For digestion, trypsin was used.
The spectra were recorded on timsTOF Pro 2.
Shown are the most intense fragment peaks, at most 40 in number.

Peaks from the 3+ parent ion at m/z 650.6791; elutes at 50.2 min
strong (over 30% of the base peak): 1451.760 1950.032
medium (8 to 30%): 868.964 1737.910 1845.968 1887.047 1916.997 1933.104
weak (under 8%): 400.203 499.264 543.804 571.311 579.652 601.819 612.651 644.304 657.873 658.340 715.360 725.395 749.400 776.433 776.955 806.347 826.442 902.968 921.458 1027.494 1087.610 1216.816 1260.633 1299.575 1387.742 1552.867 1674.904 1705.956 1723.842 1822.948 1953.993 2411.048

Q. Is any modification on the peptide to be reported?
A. Yes, this peptide has oxidation on M15.

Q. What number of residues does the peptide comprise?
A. Residues: 17.

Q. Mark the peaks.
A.
400.203  b3
499.264  b4
543.804  y10^2+
657.873  y12^2+
749.400  b6
776.433  y6
868.964  y15^2+
921.458  b8
1451.760  y13
1950.032  prec

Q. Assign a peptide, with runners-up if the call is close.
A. NVWVHLDGPGVTRPM[Oxidation]KK 99%

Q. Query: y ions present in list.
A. y6, y10, y12, y13 and y15.